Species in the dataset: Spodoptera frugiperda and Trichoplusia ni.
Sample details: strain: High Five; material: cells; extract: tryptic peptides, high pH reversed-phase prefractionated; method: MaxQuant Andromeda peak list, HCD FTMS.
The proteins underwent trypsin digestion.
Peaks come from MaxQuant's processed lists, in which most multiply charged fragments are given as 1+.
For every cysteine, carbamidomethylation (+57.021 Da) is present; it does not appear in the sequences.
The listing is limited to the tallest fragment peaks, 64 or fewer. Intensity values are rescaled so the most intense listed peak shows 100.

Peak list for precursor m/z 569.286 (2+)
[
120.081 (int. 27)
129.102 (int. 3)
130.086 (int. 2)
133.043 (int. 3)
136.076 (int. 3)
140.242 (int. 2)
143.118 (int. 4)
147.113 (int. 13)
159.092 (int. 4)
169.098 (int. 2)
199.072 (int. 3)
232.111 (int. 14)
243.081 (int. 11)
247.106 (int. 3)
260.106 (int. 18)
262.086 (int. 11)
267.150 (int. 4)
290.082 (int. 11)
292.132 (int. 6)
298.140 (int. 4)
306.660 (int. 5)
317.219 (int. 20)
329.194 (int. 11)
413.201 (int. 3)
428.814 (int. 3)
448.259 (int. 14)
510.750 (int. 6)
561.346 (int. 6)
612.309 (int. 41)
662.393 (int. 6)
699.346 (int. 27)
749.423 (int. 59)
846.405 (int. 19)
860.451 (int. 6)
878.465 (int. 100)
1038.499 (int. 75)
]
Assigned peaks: 147.113 y1, 317.219 y3, 448.259 y4, 561.346 y5, 662.393 y6, 749.423 y7, 878.465 y8, 1038.499 y9, 260.106 b2, 129.102 y1-H2O, 130.086 y1-NH3, 860.451 y8-H2O, 510.750 y9-H2O(2+), 232.111 a2, 262.086 int(CE-CO), 290.082 int(CE), 133.043 imm(C(cam))
Matches:
1) VCESTLMGIK (very high)
PTMs: only the fixed ones
Calculated monoisotopic mass: 1136.5570 Da
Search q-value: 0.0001
From protein: ATP-dependent RNA helicase (LOC113496753, A0A7E5VUR3)
Protein positions: 131-140
Precursor neutral mass: 1136.557 Da